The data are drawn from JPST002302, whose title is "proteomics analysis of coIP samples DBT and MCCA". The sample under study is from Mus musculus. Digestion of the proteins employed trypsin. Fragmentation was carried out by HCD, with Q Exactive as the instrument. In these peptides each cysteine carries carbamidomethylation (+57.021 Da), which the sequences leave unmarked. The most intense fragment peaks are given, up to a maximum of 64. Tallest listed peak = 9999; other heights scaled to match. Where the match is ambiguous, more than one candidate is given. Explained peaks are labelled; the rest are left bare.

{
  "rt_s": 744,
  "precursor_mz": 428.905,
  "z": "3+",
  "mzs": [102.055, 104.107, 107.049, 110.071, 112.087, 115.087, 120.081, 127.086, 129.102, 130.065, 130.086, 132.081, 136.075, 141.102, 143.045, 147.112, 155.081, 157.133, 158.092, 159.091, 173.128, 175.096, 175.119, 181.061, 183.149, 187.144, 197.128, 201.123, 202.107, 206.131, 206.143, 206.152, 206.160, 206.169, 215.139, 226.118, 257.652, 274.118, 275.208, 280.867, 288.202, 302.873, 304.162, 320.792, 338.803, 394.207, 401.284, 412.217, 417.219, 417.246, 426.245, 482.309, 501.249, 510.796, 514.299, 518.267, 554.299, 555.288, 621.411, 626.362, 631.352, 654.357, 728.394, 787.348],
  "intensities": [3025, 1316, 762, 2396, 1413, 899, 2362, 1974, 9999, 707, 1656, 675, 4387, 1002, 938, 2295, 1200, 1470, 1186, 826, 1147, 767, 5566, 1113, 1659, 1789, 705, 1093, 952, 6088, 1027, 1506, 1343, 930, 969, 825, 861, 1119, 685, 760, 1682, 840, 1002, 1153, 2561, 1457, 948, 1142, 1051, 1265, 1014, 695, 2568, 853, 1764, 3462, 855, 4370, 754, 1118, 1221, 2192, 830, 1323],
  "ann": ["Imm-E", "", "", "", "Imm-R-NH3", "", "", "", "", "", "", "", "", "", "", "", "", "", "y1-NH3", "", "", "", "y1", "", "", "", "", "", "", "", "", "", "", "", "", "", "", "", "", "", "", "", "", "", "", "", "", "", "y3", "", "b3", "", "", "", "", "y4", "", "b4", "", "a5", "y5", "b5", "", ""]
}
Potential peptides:
1) (ac)-RQVEVLTNQR - leaning